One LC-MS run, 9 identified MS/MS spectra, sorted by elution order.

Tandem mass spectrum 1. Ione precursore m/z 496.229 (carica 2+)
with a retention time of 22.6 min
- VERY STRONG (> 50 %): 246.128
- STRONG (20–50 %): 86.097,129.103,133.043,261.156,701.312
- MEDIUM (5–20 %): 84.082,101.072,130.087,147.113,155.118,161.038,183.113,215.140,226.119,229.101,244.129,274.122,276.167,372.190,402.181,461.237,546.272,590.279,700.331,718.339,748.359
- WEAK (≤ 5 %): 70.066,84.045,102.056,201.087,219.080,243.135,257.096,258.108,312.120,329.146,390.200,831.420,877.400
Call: C(cam)LQEAENK [0.99]
Fragment matches: 84.05 imm(E-H2O) | 84.08 imm(K-NH3) | 86.10 imm(L/I) | 101.07 imm(Q) | 102.06 imm(E) | 129.10 y1-H2O+ | 130.09 y1-NH3+ | 133.04 a1+ | 147.11 y1+ | 201.09 int. EA | 244.13 y2-NH3+ | 246.13 a2+ | 258.11 int. QE | 261.16 y2+ | 274.12 b2+ | 329.15 int. QEA | 372.19 y3-H2O+ | 390.20 y3+ | 402.18 b3+ | 461.24 y4+ | 590.28 y5+ | 700.33 y6-H2O+ | 701.31 y6-NH3+ | 718.34 y6+ | 831.42 y7+

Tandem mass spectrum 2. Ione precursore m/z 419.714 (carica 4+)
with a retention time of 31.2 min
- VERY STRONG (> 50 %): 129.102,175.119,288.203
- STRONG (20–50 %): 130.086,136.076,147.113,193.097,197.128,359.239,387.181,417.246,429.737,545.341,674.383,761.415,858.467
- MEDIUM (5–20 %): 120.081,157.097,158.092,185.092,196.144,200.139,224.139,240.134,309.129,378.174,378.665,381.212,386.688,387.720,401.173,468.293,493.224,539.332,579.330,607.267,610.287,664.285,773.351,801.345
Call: QLMHNGHPSEKEIR [0.99]
Fragment matches: 157.10 int. PS-CO | 158.09 y1-NH3+ | 175.12 y1+ | 185.09 int. PS | 224.14 b2-H2O+ | 288.20 y2+ | 309.13 int. HNG | 381.21 y6++ | 401.17 b7-NH3++ | 417.25 y3+ | 429.74 y7++ | 493.22 b4-NH3+ | 545.34 y4+ | 607.27 b5-NH3+ | 664.29 b6-NH3+ | 674.38 y5+ | 761.42 y6+ | 801.35 b7-NH3+ | 858.47 y7+

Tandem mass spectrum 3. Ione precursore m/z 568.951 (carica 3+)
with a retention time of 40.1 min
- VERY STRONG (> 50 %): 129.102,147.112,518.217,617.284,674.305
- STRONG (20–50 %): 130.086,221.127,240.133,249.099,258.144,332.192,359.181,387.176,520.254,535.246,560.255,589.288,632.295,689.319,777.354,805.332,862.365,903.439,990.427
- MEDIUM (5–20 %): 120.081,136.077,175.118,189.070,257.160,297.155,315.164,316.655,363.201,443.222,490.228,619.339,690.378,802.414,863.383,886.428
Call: QHRPTPADLGPGDTSR [0.90]
Fragment matches: 175.12 y1+ | 249.10 b2-NH3+ | 316.66 y6++ | 363.20 y3+ | 443.22 b8-H2O++ | 518.22 y5-NH3+ | 535.25 y5+ | 632.30 y6+ | 689.32 y7+ | 802.41 y8+ | 886.43 b8-NH3+ | 903.44 b8+

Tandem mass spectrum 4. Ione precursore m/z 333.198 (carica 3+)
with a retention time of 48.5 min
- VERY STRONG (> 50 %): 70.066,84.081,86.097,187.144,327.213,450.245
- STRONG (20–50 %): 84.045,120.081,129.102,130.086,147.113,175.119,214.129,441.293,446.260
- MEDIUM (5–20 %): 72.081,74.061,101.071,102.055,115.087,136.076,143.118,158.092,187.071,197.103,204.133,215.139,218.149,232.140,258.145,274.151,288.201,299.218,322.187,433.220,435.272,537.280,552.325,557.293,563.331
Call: GRLPQLGEK [0.99]
Fragment matches: 70.07 imm(P) | 74.06 y1++ | 84.05 imm(E-H2O) | 84.08 imm(K-NH3) | 86.10 imm(L/I) | 101.07 imm(Q) | 102.06 imm(E) | 129.10 y1-H2O+ | 130.09 y1-NH3+ | 147.11 y1+ | 187.07 int. GE | 197.10 b2-NH3+ | 214.13 b2+ | 258.15 y2-H2O+ | 299.22 a3+ | 327.21 b3+ | 446.26 y4+ | 552.33 b5+ | 557.29 y5-NH3+

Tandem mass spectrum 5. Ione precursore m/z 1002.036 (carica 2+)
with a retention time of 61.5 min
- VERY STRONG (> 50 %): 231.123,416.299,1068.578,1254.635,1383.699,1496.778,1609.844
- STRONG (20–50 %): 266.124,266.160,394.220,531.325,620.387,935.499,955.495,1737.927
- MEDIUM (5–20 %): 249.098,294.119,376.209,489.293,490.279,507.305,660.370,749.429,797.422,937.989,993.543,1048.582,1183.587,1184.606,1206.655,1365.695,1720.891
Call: KHQLLEADISAHEDRLK [0.99]
Fragment matches: 266.12 int. HQ | 266.16 b2+ | 376.21 b3-H2O+ | 394.22 b3+ | 416.30 y3+ | 489.29 b4-H2O+ | 490.28 b4-NH3+ | 507.31 b4+ | 531.33 y4+ | 620.39 b5+ | 660.37 y5+ | 749.43 b6+ | 797.42 y6+ | 935.50 b8+ | 937.99 y16++ | 955.50 y8+ | 993.54 p-NH3++ | 1048.58 b9+ | 1068.58 y9+ | 1183.59 y10+ | 1206.66 b11+ | 1254.64 y11+ | 1365.70 y12-H2O+ | 1383.70 y12+ | 1496.78 y13+ | 1609.84 y14+ | 1720.89 y15-NH3+ | 1737.93 y15+

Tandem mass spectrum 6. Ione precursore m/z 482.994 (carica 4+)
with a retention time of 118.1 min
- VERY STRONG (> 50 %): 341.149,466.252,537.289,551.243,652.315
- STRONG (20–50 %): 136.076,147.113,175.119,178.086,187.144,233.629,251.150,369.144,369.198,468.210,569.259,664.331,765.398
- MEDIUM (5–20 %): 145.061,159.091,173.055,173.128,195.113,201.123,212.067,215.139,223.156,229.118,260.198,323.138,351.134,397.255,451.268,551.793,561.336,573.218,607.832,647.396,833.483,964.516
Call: DGNNNSILHMWHLHLK [0.90]
Fragment matches: 145.06 a2+ | 147.11 y1+ | 159.09 imm(W) | 173.06 b2+ | 260.20 y2+ | 397.26 y3+ | 607.83 y9++ | 647.40 y5+ | 833.48 y6+ | 964.52 y7+

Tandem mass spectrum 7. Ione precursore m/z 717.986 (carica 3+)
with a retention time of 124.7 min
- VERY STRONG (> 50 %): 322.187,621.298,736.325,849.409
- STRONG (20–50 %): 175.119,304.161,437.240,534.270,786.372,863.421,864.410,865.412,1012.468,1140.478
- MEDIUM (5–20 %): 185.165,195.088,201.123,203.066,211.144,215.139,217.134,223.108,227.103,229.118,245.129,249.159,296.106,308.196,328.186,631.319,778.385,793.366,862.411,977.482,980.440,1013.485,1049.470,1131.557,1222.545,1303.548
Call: GHPPLEFSDC(cam)YLDSPDFR [0.99]
Fragment matches: 175.12 y1+ | 195.09 b2+ | 201.12 int. LD-CO | 203.07 int. SD | 211.14 int. PL | 229.12 int. LD | 308.20 int. PPL | 322.19 y2+ | 437.24 int. PPLE | 534.27 y4+ | 621.30 y5+ | 631.32 b6+ | 736.33 y6+ | 778.39 b7+ | 849.41 y7+ | 865.41 b8+ | 980.44 b9+ | 1012.47 y8+ | 1140.48 b10+ | 1303.55 b11+

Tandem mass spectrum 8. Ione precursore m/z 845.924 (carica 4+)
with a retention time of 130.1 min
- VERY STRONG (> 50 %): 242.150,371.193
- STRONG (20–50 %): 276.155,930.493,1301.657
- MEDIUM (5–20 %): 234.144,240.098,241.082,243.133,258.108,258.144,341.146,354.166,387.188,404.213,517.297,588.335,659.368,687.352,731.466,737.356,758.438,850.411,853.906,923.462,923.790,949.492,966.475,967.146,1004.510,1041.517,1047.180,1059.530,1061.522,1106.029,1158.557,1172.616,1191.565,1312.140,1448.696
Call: IQELEAQMGVMREELGHKELEGDVAALQEK [0.90]
Fragment matches: 240.10 int. QE-H2O | 242.15 b2+ | 243.13 int. EL | 258.11 int. QE | 258.14 y2-H2O+ | 276.16 y2+ | 354.17 b3-NH3+ | 371.19 b3+ | 387.19 y3-NH3+ | 404.21 y3+ | 517.30 y4+ | 588.34 y5+ | 659.37 y6+ | 758.44 y7+ | 923.46 y25+++ | 923.79 y25+++ isotope | 930.49 y9+ | 966.48 y26+++ | 1041.52 y10-H2O+ | 1047.18 y28+++ | 1059.53 y10+ | 1172.62 y11+ | 1301.66 y12+

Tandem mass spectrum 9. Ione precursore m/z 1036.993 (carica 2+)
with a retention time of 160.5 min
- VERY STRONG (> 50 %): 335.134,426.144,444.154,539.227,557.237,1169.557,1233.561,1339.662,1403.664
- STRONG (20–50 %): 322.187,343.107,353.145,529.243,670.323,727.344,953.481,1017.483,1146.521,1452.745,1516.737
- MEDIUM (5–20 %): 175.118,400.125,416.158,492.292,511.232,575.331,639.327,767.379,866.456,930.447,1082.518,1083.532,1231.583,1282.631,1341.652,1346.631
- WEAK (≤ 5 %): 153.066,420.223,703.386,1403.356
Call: (pyro)-QAC(cam)TLLGISESYQM(ox)GIFR [0.99]
Fragment matches: 175.12 y1+ | 322.19 y2+ | 343.11 b3+ | 416.16 a4+ | 426.14 b4-H2O+ | 444.15 b4+ | 492.29 y4+ | 529.24 a5+ | 539.23 b5-H2O+ | 557.24 b5+ | 575.33 y5-CH4SO+ | 639.33 y5+ | 670.32 b6+ | 703.39 y6-CH4SO+ | 727.34 b7+ | 767.38 y6+ | 866.46 y7-CH4SO+ | 930.45 y7+ | 953.48 y8-CH4SO+ | 1017.48 y8+ | 1082.52 y9-CH4SO+ | 1146.52 y9+ | 1169.56 y10-CH4SO+ | 1233.56 y10+ | 1339.66 y12-CH4SO+ | 1346.63 y11+ | 1403.66 y12+ | 1452.75 y13-CH4SO+ | 1516.74 y13+

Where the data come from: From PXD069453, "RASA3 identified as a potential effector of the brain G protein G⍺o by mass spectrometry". The sample was taken from Mus musculus. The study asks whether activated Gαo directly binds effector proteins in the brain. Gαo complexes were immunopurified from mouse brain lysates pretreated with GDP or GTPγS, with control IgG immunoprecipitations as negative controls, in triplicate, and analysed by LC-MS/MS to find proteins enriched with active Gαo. Sample details: material: whole brain lysate immunoprecipitate; treatment: control IgG IP; extract: gel plug in-gel tryptic digest. Proteins were digested with trypsin. Spectra were acquired on Q Exactive Plus.